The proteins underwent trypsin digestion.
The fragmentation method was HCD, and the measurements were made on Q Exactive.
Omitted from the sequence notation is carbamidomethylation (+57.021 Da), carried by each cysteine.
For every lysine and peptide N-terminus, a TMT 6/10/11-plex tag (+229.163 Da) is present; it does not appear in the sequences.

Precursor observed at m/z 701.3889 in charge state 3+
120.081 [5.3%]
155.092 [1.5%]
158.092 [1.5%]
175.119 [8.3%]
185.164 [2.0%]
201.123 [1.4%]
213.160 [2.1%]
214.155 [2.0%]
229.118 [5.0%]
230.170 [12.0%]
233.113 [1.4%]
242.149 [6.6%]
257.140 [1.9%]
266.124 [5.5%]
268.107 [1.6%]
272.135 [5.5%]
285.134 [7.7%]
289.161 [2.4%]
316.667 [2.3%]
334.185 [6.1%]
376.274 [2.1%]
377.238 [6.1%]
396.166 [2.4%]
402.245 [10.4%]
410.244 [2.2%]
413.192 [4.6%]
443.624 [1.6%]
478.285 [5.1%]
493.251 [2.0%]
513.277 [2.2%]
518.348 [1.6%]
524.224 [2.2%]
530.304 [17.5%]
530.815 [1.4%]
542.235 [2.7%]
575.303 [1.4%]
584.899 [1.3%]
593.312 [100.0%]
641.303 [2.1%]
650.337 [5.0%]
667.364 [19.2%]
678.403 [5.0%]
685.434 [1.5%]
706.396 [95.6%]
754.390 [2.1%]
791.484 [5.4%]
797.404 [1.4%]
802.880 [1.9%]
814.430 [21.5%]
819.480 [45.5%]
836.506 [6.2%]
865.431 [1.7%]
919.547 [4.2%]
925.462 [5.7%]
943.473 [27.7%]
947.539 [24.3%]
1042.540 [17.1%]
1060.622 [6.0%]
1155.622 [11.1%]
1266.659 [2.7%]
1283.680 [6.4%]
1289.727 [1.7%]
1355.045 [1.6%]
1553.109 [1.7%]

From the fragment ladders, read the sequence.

The 3+ precursor at m/z 701.3889 corresponds to a neutral mass of 2101.145 Da.

Here is the y series, read from the C-terminus and starting from water plus a proton (19.018):
y1 175.119: +156.101 = R
y2 289.161: +114.042 = N
y3 402.245: +113.084 = L/I
y4 530.304: +128.059 = Q
y5 667.364: +137.060 = H
y6 814.430: +147.066 = F
y7 943.473: +129.043 = E
y8 1042.540: +99.067 = V
y9 1155.622: +113.082 = L/I
y10 1283.680: +128.058 = Q
Delta mass, final y ion to intact peptide (MH+): 818.47 = unidentified residues

Reading from the N-terminal end, the b series starts at a proton (1.007):
b1 377.238: +376.231 = F with the terminal +229.16
b2 478.285: +101.047 = T
b3 593.312: +115.027 = D
b4 706.396: +113.084 = L/I
b5 819.480: +113.084 = L/I
b6 947.539: +128.059 = Q
b7 1060.622: +113.083 = L/I

FTDLLQLVEFHQLNR matches; calculated mass 2101.152 Da. The ladders do not distinguish L from I.

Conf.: 0.99
Fragment assignments: imm F = 120.08, y1-NH3 = 158.09, y1 = 175.12, int. LV-CO = 185.16, int. DL-CO = 201.12, int. LV = 213.16, int. LQ-CO = 214.16, int. DL = 229.12, tag ion = 230.17, int. LQ = 242.15, y4-NH3 2+ = 257.14, int. HQ = 266.12, y2-NH3 = 272.14, int. FH = 285.13, y2 = 289.16, y5 2+ = 334.19, b1 = 377.24, y3 = 402.25, int. FHQ = 413.19, b2 = 478.29, int. HQLN = 493.25, y4-NH3 = 513.28, y4 = 530.30, int. EFHQ = 542.24, b3-H2O = 575.30, b3 = 593.31, y5-NH3 = 650.34, y5 = 667.36, a4 = 678.40, b4 = 706.40, a5 = 791.48, y6-NH3 = 797.40, y6 = 814.43, b5 = 819.48, a6 = 919.55, y7-H2O = 925.46, y7 = 943.47, b6 = 947.54, y8 = 1042.54, b7 = 1060.62, y9 = 1155.62, y10-NH3 = 1266.66, y10 = 1283.68